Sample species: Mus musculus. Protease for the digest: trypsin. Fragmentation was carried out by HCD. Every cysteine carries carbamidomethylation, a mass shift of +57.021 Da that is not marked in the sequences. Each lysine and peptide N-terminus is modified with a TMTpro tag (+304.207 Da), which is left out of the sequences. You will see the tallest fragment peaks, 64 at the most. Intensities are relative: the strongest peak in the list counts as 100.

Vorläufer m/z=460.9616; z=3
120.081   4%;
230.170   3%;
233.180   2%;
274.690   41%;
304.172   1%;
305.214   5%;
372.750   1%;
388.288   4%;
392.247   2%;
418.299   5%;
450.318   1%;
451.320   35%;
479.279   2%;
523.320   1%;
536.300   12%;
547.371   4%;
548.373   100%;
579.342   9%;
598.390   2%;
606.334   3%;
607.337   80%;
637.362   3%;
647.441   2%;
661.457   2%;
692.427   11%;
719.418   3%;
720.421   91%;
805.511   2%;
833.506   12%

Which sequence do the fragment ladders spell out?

A precursor at m/z 460.9616 with charge 3+ means a neutral mass of 1379.863 Da.

y series, C-terminal residue first, counted from water plus a proton (19.018):
y1 451.320: +432.302 = K(+304.21)
y2 548.373: +97.053 = P
y3 661.457: +113.084 = L/I
From the last y ion to the whole peptide (MH+): 719.41 = a gap of unknown composition

b series | from N-terminus | start H+ (1.007):
b1 392.247: +391.240 = S with the terminal +304.21
b2 479.279: +87.032 = S
b3 536.300: +57.021 = G
b4 607.337: +71.037 = A
b5 720.421: +113.084 = L/I
b6 833.506: +113.085 = L/I
Remainder from the last b ion to MH+ minus water: 529.35 = a gap that could be K(+304.21) + P

The matching peptide is SSGALLPK; 1379.863 Da is its calculated mass. Telling L from I takes more than these masses.

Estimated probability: 99%
Peak identities:
451.320,y1 +K
548.373,y2 +P
274.690,y2++
661.457,y3 +L
392.247,b1 +S
479.279,b2 +S
536.300,b3 +G
607.337,b4 +A
720.421,b5 +L
833.506,b6 +L
579.342,a4
692.427,a5
805.511,a6
305.214,intact tag